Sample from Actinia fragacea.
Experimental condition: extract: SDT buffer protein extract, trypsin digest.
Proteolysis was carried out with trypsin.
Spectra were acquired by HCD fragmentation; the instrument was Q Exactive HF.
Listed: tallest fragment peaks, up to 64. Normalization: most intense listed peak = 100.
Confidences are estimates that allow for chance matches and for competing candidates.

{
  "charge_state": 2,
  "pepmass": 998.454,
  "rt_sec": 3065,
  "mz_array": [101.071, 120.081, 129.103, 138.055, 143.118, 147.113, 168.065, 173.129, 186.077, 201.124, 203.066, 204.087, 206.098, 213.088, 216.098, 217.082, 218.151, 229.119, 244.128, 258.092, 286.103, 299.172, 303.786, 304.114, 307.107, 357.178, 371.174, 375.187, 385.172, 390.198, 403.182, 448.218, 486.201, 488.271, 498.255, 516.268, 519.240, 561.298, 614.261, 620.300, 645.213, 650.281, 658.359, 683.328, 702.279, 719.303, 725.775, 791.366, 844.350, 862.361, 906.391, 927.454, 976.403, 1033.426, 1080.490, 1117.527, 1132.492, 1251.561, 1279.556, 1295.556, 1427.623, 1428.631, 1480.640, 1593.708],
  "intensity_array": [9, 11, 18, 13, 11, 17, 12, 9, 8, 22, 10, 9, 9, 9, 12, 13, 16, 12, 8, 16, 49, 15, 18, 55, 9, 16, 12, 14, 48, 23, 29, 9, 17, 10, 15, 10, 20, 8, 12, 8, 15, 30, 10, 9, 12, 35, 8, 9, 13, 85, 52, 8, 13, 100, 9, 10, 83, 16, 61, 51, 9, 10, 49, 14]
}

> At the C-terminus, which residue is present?
K, that is, lysine.

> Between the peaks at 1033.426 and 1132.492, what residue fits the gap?
Difference 99.066, in line with valine (V) (residue mass 99.068).

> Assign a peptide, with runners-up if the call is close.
{"SDTVLGQYVGNPDMEGDAK": "firm, 99%"}

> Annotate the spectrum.
101.071 (imm. Q), 129.103 (y1-H2O), 147.113 (y1), 201.124 (y2-NH3), 203.066 (b2), 213.088 (PD internal), 217.082 (DT internal), 218.151 (y2), 286.103 (b3-H2O), 299.172 (LGQ internal), 304.114 (b3), 375.187 (a4), 385.172 (b4-H2O), 390.198 (y4), 403.182 (b4), 448.218 (GQYV internal), 488.271 (a5), 498.255 (b5-H2O), 516.268 (b5), 519.240 (y5), 650.281 (y6), 844.350 (y8-H2O), 862.361 (y8), 976.403 (y9), 1033.426 (y10), 1132.492 (y11), 1295.556 (y12), 1480.640 (y14), 1593.708 (y15)

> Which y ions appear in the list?
y1, y2, y4, y5, y6, y8, y9, y10, y11, y12, y14 and y15.

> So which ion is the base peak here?
The ion observed at m/z 1033.426 is y10. It represents the last 10 residues (GNPDMEGDAK), charge 1+.

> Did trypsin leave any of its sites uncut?
No site was missed.

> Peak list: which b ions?
b2, b3, b4 and b5.